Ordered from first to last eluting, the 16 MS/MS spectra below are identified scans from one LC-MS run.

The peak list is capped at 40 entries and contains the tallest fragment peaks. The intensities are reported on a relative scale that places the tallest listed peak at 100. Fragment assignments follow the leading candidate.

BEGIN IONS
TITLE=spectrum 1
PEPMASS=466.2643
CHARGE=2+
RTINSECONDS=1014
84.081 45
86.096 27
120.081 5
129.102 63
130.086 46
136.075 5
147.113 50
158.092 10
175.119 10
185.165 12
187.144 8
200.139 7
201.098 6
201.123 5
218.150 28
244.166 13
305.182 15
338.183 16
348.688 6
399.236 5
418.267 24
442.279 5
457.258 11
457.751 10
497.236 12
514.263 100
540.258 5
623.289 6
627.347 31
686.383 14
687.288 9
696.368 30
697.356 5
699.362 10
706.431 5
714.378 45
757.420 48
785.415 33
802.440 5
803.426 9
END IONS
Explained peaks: 147.113 y1 | 218.150 y2 | 305.182 y3 | 418.267 y4 | 399.236 b3 | 514.263 b4 | 627.347 b5 | 714.378 b6 | 785.415 b7 | 129.102 y1-H2O | 130.086 y1-NH3 | 200.139 y2-H2O | 201.123 y2-NH3 | 497.236 b4-NH3 | 696.368 b6-H2O | 697.356 b6-NH3 | 348.688 b6-H2O²⁺ | 686.383 a6 | 757.420 a7 | 457.258 prec-H2O²⁺ | 457.751 prec-NH3²⁺ | 84.081 immonium K-NH3 | 86.096 immonium L/I
Top hit: RELDLSAK [99%]
PTMs: none; Monoisotopic mass: 930.5134 Da; Mass error: +0.6 ppm; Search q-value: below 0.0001; Protein: Tetratricopeptide repeat domain-containing protein pyg7 (KIW84_065046, A0A9D5A6Y0); Taxon: Pisum sativum

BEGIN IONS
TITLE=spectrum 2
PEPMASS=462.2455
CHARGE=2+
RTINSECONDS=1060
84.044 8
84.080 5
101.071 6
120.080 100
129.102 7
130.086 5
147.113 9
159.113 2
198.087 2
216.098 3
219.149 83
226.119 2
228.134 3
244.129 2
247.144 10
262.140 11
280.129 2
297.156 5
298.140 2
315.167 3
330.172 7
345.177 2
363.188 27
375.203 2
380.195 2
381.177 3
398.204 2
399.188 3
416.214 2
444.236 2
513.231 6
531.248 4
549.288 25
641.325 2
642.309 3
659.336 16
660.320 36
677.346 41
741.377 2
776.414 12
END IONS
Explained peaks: 147.113 y1 | 262.140 y2 | 363.188 y3 | 549.288 y5 | 677.346 y6 | 776.414 y7 | 247.144 b2 | 375.203 b3 | 129.102 y1-H2O | 130.086 y1-NH3 | 244.129 y2-H2O | 345.177 y3-H2O | 659.336 y6-H2O | 660.320 y6-NH3 | 330.172 y6-H2O²⁺ | 380.195 y7-NH3²⁺ | 219.149 a2 | 198.087 QS-H2O internal | 216.098 QS internal | 228.134 VQ internal | 297.156 VQS-H2O internal | 315.167 VQS internal | 416.214 QSVT internal | 84.044 immonium Q-NH3 | 84.080 immonium K-NH3 | 101.071 immonium Q | 120.080 immonium F
Top hit: FVQSVTDK [99%]
PTMs: none; Monoisotopic mass: 922.4760 Da; Mass error: +0.5 ppm; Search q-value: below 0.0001

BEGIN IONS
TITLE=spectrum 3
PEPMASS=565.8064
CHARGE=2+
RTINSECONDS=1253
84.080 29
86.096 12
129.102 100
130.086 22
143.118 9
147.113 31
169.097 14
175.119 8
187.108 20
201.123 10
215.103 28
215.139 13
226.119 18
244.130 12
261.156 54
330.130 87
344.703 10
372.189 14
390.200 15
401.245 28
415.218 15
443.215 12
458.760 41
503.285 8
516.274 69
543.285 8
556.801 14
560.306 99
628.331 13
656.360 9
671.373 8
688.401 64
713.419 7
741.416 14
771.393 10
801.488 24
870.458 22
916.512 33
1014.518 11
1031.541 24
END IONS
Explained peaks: 147.113 y1 | 261.156 y2 | 390.200 y3 | 503.285 y4 | 560.306 y5 | 688.401 y6 | 344.703 y6²⁺ | 801.488 y7 | 401.245 y7²⁺ | 916.512 y8 | 458.760 y8²⁺ | 1031.541 y9 | 516.274 y9²⁺ | 215.103 b2 | 330.130 b3 | 443.215 b4 | 628.331 b6 | 741.416 b7 | 870.458 b8 | 129.102 y1-H2O | 130.086 y1-NH3 | 244.130 y2-NH3 | 372.189 y3-H2O | 671.373 y6-NH3 | 1014.518 y9-NH3 | 187.108 a2 | 415.218 a4 | 713.419 a7 | 556.801 prec-H2O²⁺ | 84.080 immonium K-NH3 | 86.096 immonium L/I
Top hit: VDDLKGIENK [99%]
PTMs: none; Monoisotopic mass: 1129.5979 Da; Mass error: +0.3 ppm; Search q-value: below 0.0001

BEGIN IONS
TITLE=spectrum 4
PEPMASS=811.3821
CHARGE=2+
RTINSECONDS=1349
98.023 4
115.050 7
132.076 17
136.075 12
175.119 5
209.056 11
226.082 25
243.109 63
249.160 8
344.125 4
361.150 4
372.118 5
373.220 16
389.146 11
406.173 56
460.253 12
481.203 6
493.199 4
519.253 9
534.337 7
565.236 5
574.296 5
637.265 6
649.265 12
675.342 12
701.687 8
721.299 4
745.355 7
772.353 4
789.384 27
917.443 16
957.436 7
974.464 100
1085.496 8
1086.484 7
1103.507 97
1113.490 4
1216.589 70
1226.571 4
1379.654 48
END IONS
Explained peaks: 175.119 y1 | 373.220 y3 | 460.253 y4 | 574.296 y5 | 675.342 y6 | 789.384 y7 | 917.443 y8 | 974.464 y9 | 1103.507 y10 | 1216.589 y11 | 1379.654 y12 | 243.109 b2 | 406.173 b3 | 519.253 b4 | 772.353 y7-NH3 | 957.436 y9-NH3 | 1085.496 y10-H2O | 1086.484 y10-NH3 | 745.355 y13-H2O²⁺ | 226.082 b2-NH3 | 389.146 b3-NH3 | 136.075 immonium Y
Top hit: NQYLEGQNTNSPTR [99%]
PTMs: none; Monoisotopic mass: 1620.7492 Da; Mass error: +0.3 ppm; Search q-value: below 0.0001; Protein: Protein kinase domain-containing protein (KIW84_060781, A0A9D4W3U7); Taxon: Pisum sativum

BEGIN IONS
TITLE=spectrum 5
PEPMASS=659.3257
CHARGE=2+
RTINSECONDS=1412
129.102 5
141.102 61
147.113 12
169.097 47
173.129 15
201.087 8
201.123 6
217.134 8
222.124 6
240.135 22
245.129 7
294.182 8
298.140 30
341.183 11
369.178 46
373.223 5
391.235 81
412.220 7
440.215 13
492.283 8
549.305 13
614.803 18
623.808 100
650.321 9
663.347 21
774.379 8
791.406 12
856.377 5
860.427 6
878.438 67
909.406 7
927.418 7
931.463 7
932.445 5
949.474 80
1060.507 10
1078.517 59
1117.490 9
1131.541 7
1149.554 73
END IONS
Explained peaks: 147.113 y1 | 294.182 y2 | 391.235 y3 | 492.283 y4 | 549.305 y5 | 663.347 y6 | 791.406 y7 | 878.438 y8 | 949.474 y9 | 1078.517 y10 | 1149.554 y11 | 623.808 y12²⁺ | 169.097 b2 | 240.135 b3 | 369.178 b4 | 440.215 b5 | 927.418 b10 | 129.102 y1-H2O | 373.223 y3-H2O | 774.379 y7-NH3 | 860.427 y8-H2O | 931.463 y9-H2O | 932.445 y9-NH3 | 1060.507 y10-H2O | 1131.541 y11-H2O | 614.803 y12-H2O²⁺ | 222.124 b3-H2O | 909.406 b10-H2O | 141.102 a2 | 341.183 a4 | 412.220 a5 | 650.321 prec-H2O²⁺ | 201.087 AE internal | 217.134 PF-CO internal | 245.129 PF internal | 298.140 PAE internal
Top hit: APAEASQNGTPFK [99%]
PTMs: none; Monoisotopic mass: 1316.6361 Da; Mass error: +0.6 ppm; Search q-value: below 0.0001

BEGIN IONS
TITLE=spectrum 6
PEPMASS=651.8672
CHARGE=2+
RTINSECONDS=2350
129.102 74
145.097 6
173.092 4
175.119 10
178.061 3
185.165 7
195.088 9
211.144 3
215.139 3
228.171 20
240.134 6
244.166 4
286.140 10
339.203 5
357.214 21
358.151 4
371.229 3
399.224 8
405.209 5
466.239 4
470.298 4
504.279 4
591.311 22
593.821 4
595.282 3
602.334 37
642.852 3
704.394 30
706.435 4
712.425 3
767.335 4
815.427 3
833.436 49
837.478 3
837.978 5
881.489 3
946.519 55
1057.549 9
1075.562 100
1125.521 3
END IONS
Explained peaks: 175.119 y1 | 405.209 y3 | 504.279 y4 | 591.311 y5 | 704.394 y6 | 833.436 y7 | 946.519 y8 | 1075.562 y9 | 602.334 y10²⁺ | 228.171 b2 | 357.214 b3 | 470.298 b4 | 712.425 b6 | 815.427 y7-H2O | 1057.549 y9-H2O | 593.821 y10-NH3²⁺ | 211.144 b2-NH3 | 339.203 b3-H2O | 371.229 KEI internal
Top hit: VKEIELSVTER [99%]
PTMs: none; Monoisotopic mass: 1301.7191 Da; Mass error: +0.6 ppm; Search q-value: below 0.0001; Protein: Uncharacterized protein (KIW84_071019, A0A9D4VH92); Taxon: Pisum sativum

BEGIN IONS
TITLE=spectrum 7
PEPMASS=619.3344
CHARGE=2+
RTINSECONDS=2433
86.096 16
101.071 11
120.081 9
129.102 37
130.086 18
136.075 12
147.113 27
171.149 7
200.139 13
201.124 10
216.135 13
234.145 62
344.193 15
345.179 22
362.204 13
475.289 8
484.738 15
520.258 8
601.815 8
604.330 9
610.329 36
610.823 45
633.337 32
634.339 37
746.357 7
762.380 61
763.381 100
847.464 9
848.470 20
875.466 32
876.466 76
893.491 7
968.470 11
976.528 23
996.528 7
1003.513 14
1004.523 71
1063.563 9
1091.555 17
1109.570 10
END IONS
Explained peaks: 147.113 y1 | 234.145 y2 | 362.204 y3 | 475.289 y4 | 604.330 y5 | 633.337 b5 | 762.380 b6 | 875.466 b7 | 129.102 y1-H2O | 130.086 y1-NH3 | 216.135 y2-H2O | 344.193 y3-H2O | 345.179 y3-NH3 | 847.464 a7 | 86.096 immonium L/I | 101.071 immonium Q | 120.081 immonium F | 634.339 b5 13C | 763.381 b6 13C | 848.470 a7 13C | 876.466 b7 13C
Top hit: RLTFDEIQSK as its M+1 isotope [90%]
PTMs: none; Monoisotopic mass: 1235.6510 Da

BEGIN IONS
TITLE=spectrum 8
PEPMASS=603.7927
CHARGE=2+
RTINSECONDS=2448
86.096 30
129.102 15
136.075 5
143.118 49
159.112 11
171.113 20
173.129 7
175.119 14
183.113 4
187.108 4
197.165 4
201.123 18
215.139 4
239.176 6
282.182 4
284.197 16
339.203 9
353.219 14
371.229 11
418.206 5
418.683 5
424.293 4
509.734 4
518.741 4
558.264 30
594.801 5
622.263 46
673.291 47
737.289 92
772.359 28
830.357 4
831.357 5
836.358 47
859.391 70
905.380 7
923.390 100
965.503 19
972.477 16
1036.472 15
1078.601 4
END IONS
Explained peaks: 175.119 y1 | 418.206 y3 | 622.263 y5 | 737.289 y6 | 836.358 y7 | 418.683 y7²⁺ | 923.390 y8 | 1036.472 y9 | 518.741 y9²⁺ | 171.113 b2 | 284.197 b3 | 371.229 b4 | 558.264 y5-CH4SO | 673.291 y6-CH4SO | 772.359 y7-CH4SO | 859.391 y8-CH4SO | 905.380 y8-H2O | 972.477 y9-CH4SO | 509.734 y9-H2O²⁺ | 353.219 b4-H2O | 143.118 a2 | 159.112 SV-CO internal | 173.129 LS-CO internal | 183.113 LS-H2O internal | 187.108 SV internal | 201.123 LS internal | 86.096 immonium L/I
Top hit: GLLSVDGM(ox)NER [99%]
PTMs: oxidation on M8; Monoisotopic mass: 1205.5710 Da; Mass error: -0.2 ppm; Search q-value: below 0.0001; Protein: CobW C-terminal domain-containing protein (KIW84_066388, A0A9D5A8J3); Taxon: Pisum sativum

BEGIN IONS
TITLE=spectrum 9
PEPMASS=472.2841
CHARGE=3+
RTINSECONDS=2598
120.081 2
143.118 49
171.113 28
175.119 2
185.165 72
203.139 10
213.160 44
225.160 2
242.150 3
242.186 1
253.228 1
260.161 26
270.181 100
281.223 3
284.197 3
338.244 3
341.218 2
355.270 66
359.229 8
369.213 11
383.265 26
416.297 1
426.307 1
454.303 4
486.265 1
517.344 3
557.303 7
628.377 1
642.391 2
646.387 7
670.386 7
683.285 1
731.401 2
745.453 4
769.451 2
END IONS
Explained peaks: 175.119 y1 | 416.297 y3 | 517.344 y4 | 646.387 y5 | 745.453 y6 | 486.265 b4 | 557.303 b5 | 670.386 b6 | 769.451 b7 | 628.377 y5-H2O | 642.391 a6
Top hit: TRVEAIVETIKR [90%]
PTMs: none; Monoisotopic mass: 1413.8304 Da; Mass error: +0.1 ppm; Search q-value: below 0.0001

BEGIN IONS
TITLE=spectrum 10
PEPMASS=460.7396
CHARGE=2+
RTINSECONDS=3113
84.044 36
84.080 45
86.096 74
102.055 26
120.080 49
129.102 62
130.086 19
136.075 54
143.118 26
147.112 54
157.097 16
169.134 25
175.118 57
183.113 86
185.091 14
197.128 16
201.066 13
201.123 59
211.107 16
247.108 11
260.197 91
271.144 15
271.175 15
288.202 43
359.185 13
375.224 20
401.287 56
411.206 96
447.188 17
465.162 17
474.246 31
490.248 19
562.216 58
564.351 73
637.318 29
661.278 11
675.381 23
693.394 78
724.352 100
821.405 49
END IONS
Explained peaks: 147.112 y1 | 260.197 y2 | 375.224 y3 | 490.248 y4 | 637.318 y5 | 724.352 y6 | 821.405 y7 | 411.206 y7²⁺ | 197.128 b2 | 661.278 b6 | 129.102 y1-H2O | 130.086 y1-NH3 | 169.134 a2 | 157.097 PS-CO internal | 185.091 PS internal | 447.188 PSFD internal | 465.162 SFDD internal | 562.216 PSFDD internal | 84.080 immonium K-NH3 | 86.096 immonium L/I | 120.080 immonium F
Top hit: VPSFDDLK [99%]
PTMs: none; Monoisotopic mass: 919.4651 Da; Mass error: -0.5 ppm; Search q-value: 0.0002; Protein: Phosphoserine aminotransferase (KIW84_043149, A0A9D5ARF4); Taxon: Pisum sativum

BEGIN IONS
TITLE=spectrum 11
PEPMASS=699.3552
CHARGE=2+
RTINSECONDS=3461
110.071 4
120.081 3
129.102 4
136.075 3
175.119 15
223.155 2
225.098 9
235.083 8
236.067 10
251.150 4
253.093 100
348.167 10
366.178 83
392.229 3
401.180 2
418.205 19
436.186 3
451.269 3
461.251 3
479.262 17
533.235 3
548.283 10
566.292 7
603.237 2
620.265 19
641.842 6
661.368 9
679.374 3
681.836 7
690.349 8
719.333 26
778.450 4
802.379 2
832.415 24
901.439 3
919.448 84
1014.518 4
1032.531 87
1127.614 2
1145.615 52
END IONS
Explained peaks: 175.119 y1 | 418.205 y3 | 533.235 y4 | 620.265 y5 | 719.333 y6 | 832.415 y7 | 919.448 y8 | 1032.531 y9 | 1145.615 y10 | 641.842 y11²⁺ | 253.093 b2 | 366.178 b3 | 479.262 b4 | 566.292 b5 | 679.374 b6 | 778.450 b7 | 401.180 y3-NH3 | 603.237 y5-NH3 | 901.439 y8-H2O | 1014.518 y9-H2O | 1127.614 y10-H2O | 235.083 b2-H2O | 348.167 b3-H2O | 461.251 b4-H2O | 548.283 b5-H2O | 661.368 b6-H2O | 225.098 a2 | 451.269 a4 | 690.349 prec-H2O²⁺ | 223.155 HL-CO internal | 251.150 HL internal | 110.071 immonium H
Top hit: DHLLSLVSDQDR [99%]
PTMs: none; Monoisotopic mass: 1396.6947 Da; Mass error: +0.9 ppm; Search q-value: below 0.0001; Protein: Plastid-lipid-associated protein 11 (KIW84_034906, A0A9D4Y424); Taxon: Pisum sativum

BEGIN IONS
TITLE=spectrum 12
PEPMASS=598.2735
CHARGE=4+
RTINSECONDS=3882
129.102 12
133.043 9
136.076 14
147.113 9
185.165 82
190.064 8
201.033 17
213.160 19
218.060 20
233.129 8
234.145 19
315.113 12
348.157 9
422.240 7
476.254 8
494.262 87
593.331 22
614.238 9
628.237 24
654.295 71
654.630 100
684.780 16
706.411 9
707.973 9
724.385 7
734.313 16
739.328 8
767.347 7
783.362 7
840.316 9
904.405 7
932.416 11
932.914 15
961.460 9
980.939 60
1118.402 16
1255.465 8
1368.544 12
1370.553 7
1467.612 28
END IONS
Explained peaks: 147.113 y1 | 234.145 y2 | 494.262 y4 | 593.331 y5 | 706.411 y6 | 422.240 y7²⁺ | 767.347 y12²⁺ | 932.416 y15²⁺ | 980.939 y16²⁺ | 654.295 y16³⁺ | 213.160 b2 | 129.102 y1-H2O | 476.254 y4-H2O | 185.165 a2 | 190.064 GC(cam)-CO internal | 218.060 GC(cam) internal | 315.113 GC(cam)P internal | 348.157 PYS internal | 133.043 immonium C(cam) | 136.076 immonium Y | 654.630 y16³⁺ 13C | 932.914 y15²⁺ 13C
Top hit: LVGC(cam)PGC(cam)LC(cam)HDYDHIVPYSK [99%]
PTMs: carbamidomethylation on C4, carbamidomethylation on C7 and carbamidomethylation on C9; Monoisotopic mass: 2389.0653 Da; Mass error: -0.2 ppm; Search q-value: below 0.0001; Protein: HNH nuclease domain-containing protein (KIW84_041654, A0A9D5ALM9); Taxon: Pisum sativum

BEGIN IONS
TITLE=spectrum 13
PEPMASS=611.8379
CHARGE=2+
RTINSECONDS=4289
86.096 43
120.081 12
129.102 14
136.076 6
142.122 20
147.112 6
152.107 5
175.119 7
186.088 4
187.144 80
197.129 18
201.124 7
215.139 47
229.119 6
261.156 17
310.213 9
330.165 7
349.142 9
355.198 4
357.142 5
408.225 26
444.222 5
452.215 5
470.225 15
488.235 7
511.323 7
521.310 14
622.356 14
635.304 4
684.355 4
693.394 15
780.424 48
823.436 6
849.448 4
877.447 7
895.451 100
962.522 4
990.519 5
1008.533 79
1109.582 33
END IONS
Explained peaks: 147.112 y1 | 261.156 y2 | 408.225 y3 | 521.310 y4 | 622.356 y5 | 693.394 y6 | 780.424 y7 | 895.451 y8 | 1008.533 y9 | 1109.582 y10 | 215.139 b2 | 962.522 b9 | 129.102 y1-H2O | 877.447 y8-H2O | 990.519 y9-H2O | 197.129 b2-H2O | 310.213 b3-H2O | 684.355 b7-H2O | 187.144 a2 | 201.124 ID-CO internal | 229.119 ID internal | 330.165 TID internal | 86.096 immonium L/I | 120.081 immonium F
Top hit: ITIDSATLFNK [99%]
PTMs: none; Monoisotopic mass: 1221.6605 Da; Mass error: +0.6 ppm; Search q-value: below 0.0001; Protein: 1-deoxy-D-xylulose-5-phosphate reductoisomerase (KIW84_046107, A0A9D4XM75); Taxon: Pisum sativum

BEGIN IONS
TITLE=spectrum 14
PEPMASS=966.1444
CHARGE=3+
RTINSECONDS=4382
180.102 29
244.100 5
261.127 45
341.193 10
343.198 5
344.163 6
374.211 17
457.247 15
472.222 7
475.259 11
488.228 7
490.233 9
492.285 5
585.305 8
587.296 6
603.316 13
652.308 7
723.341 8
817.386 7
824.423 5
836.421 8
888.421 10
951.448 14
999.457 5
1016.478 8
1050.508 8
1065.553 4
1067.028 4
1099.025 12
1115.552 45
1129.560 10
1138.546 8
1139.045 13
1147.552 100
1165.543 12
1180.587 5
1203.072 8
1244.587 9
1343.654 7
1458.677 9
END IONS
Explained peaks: 341.193 y3 | 488.228 y4 | 587.296 y5 | 817.386 y7 | 888.421 y8 | 1016.478 y9 | 1129.560 y10 | 1244.587 y11 | 1343.654 y12 | 1458.677 y13 | 1050.508 y21²⁺ | 1099.025 y22²⁺ | 1147.552 y23²⁺ | 261.127 b2 | 374.211 b3 | 475.259 b4 | 603.316 b5 | 824.423 y8-CH4SO | 999.457 y9-NH3 | 1180.587 y11-CH4SO | 1067.028 y22-CH4SO²⁺ | 1115.552 y23-CH4SO²⁺ | 1138.546 y23-H2O²⁺ | 1139.045 y23-NH3²⁺ | 1203.072 y24-NH3²⁺ | 457.247 b4-H2O | 585.305 b5-H2O | 836.421 b8-H2O | 343.198 ITQ internal | 490.233 M(ox)ITQ internal
Top hit: IM(ox)ITQPPGGASGQAIDVDIQATEVM(ox)HGK [99%]
PTMs: oxidation on M2 and oxidation on M25; Monoisotopic mass: 2895.4106 Da; Mass error: +0.3 ppm; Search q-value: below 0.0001; Protein: ATP-dependent Clp protease proteolytic subunit (KIW84_024125, A0A9D4YKP0); Taxon: Pisum sativum

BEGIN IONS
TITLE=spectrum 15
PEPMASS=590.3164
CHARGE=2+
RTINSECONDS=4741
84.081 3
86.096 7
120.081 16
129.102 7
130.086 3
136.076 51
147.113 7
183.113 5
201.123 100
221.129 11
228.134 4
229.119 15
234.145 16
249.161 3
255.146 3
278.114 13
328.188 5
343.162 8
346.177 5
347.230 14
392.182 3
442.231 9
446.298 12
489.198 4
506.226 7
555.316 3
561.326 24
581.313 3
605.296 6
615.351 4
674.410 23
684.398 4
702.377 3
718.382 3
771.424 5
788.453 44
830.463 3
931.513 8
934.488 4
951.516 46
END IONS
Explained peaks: 147.113 y1 | 234.145 y2 | 347.230 y3 | 446.298 y4 | 561.326 y5 | 674.410 y6 | 788.453 y7 | 951.516 y8 | 229.119 b2 | 392.182 b3 | 506.226 b4 | 129.102 y1-H2O | 130.086 y1-NH3 | 771.424 y7-NH3 | 934.488 y8-NH3 | 489.198 b4-NH3 | 201.123 a2 | 581.313 prec-H2O²⁺ | 228.134 NI internal | 278.114 YN internal | 328.188 IDV internal | 343.162 NID internal | 442.231 NIDV internal | 84.081 immonium K-NH3 | 86.096 immonium L/I | 136.076 immonium Y
Top hit: DLYNIDVLSK [99%]
PTMs: none; Monoisotopic mass: 1178.6183 Da; Mass error: -0.0 ppm; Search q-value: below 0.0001; Protein: RCK N-terminal domain-containing protein (KIW84_063574, A0A9D4W978); Taxon: Pisum sativum

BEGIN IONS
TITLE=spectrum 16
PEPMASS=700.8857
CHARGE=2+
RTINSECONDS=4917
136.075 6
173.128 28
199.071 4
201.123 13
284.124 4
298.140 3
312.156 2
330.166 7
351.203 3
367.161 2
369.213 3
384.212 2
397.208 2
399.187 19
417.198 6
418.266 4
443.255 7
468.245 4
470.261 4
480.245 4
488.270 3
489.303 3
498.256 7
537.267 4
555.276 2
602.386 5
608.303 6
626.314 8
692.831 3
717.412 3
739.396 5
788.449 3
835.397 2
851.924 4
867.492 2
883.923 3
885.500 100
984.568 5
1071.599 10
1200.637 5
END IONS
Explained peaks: 418.266 y4 | 489.303 y5 | 602.386 y6 | 717.412 y7 | 788.449 y8 | 885.500 y9 | 443.255 y9²⁺ | 984.568 y10 | 1071.599 y11 | 1200.637 y12 | 201.123 b2 | 330.166 b3 | 417.198 b4 | 867.492 y9-H2O | 312.156 b3-H2O | 399.187 b4-H2O | 498.256 b5-H2O | 173.128 a2 | 284.124 PAD internal | 397.208 PADL internal | 468.245 PADLA internal | 555.276 PADLAS internal
Top hit: SLESVPADLASAIK [99%]
PTMs: none; Monoisotopic mass: 1399.7559 Da; Mass error: +0.7 ppm; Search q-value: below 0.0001; Protein: Protein RETICULATA-RELATED 4 (KIW84_073881, A0A9D4VSL0); Taxon: Pisum sativum

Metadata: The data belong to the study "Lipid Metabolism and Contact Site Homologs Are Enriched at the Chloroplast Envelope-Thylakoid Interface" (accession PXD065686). Sample origin: Lathyrus oleraceus. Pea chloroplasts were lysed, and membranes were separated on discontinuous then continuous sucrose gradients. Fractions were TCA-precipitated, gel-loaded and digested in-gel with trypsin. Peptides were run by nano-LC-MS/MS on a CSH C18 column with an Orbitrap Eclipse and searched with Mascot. The sample: material: chloroplast membrane fraction; extract: sucrose gradient membrane fraction, in-gel tryptic digest. The sample was digested using trypsin. Instrument for these spectra: Orbitrap Eclipse.